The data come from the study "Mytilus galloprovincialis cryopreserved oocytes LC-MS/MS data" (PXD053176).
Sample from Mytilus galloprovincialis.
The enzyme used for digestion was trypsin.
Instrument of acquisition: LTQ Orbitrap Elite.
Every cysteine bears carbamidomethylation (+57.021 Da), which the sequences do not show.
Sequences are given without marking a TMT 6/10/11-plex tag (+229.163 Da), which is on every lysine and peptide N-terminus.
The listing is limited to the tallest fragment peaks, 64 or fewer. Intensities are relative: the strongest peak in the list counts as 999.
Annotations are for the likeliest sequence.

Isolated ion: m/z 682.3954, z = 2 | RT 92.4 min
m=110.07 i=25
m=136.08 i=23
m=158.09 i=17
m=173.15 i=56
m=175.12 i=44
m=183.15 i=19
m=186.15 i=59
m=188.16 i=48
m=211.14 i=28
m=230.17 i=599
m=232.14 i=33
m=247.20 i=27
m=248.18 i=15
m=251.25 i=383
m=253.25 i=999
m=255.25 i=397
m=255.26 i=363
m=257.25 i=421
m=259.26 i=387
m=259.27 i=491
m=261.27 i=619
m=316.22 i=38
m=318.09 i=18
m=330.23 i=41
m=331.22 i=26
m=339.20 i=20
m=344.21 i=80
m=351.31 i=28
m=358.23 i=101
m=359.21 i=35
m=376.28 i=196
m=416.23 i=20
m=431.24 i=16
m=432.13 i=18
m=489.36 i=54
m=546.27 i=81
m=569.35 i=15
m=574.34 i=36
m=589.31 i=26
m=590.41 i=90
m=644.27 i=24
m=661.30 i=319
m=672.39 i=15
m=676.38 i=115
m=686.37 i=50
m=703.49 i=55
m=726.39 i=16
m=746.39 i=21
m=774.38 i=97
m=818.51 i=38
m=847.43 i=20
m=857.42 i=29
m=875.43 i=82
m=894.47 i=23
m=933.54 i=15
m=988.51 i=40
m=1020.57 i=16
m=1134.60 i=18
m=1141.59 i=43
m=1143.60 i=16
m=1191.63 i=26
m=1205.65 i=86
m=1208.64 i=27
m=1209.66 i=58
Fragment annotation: whole tag (230.17), b4 (661.30), y1 (376.28), b5 (774.38), y3 (590.41), b6 (875.43), b3 (546.27), b1 (344.21), y4 (703.49), y2 (489.36), b7 (988.51), a1 (316.22), y5 (818.51), b6-H2O (857.42), b4-NH3 (644.27), a5 (746.39), y7 (1020.57), b2 (431.24), y6 (933.54)
Possible identities:
1. NSDDITLK | 99%
Formula: C53[13C]8H104N12[15N]2O20 | Mass error: +0.2 ppm | Cleavages seen: 7 of 7 | Protein's organism: Mytilus galloprovincialis | Precursor neutral mass: 1362.776 Da | Order taken from the database: none